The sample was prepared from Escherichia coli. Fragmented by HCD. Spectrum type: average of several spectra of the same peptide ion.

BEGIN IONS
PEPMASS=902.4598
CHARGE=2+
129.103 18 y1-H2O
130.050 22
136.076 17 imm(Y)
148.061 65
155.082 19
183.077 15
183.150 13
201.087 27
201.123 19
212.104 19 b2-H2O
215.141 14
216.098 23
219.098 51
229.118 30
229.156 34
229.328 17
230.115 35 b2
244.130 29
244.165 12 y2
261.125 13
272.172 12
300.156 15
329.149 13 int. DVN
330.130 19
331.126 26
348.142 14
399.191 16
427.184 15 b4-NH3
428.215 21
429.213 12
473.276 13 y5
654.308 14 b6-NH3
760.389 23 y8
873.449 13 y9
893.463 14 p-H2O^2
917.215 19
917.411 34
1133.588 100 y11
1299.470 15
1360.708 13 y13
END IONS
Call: QTDVNLPYITADATGPK
Assignment confidence: fairly confident
Share of listed intensity explained: 35%
Backbone bonds with an ion: 7 of 16
Organism: Escherichia coli
Order not shown by the fragments: Q1-T2, D3-V4, N5-L6, P7-Y8, T10-D12, A13-G15, P16-K17